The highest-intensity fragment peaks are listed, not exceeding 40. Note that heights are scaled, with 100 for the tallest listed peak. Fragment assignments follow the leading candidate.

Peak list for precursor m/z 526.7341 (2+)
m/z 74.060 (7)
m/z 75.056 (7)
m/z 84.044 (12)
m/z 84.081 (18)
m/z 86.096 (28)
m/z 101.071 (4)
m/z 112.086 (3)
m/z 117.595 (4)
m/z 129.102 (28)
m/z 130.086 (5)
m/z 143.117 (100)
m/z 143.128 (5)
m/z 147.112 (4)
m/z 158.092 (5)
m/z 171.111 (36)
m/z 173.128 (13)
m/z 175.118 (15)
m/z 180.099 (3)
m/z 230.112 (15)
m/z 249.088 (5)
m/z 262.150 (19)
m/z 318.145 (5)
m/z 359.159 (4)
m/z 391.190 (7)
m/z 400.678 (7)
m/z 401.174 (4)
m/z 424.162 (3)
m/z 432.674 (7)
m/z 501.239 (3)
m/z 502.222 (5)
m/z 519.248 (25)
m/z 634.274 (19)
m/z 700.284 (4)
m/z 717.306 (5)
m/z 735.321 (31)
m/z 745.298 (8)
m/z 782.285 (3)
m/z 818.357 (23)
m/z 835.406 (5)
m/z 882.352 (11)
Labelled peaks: 143.117 a2 | 171.111 b2 | 735.321 y6 | 86.096 imm. L/I | 519.248 y4 | 818.357 y7-CH4SO | 262.150 y2 | 634.274 y5 | 175.118 y1 | 84.044 imm. E-H2O | 882.352 y7 | 391.190 y3 | 432.674 y7-H2O^2 | 74.060 imm. T | 249.088 internal M(+15.99)T | 502.222 y4-NH3 | 717.306 y6-H2O | 158.092 y1-NH3 | 318.145 b3 | 359.159 y6-H2O^2 | 101.071 imm. Q | 501.239 y4-H2O | 112.086 imm. R-NH3
Peptide call: GIM(+15.99)TDQESR
Posterior probability: 99%
Next best: none close
Modified residues: oxidation on M3; Molecular formula: C40H69N13O18S; Calculated monoisotopic mass: 1051.4604 Da; Matched intensity: 74%; Order taken from the database: G1-I2

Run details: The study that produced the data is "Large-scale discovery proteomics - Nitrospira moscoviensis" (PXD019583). Sampled organism(s): Nitrospira moscoviensis. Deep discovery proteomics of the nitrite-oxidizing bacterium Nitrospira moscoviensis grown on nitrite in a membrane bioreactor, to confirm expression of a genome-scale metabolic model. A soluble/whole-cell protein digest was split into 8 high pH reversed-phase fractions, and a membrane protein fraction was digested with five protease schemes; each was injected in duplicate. Sample details: run type: fraction series; strain: M-1; genome: NZ_CP011801.1; material: cells; medium: NOB mineral salts medium with nitrite; setting: membrane bioreactor, steady state; extract: soluble protein fraction, high pH reversed-phase fractionated; fraction: high pH fraction 1. Digest: trypsin. Instrument = Q Exactive.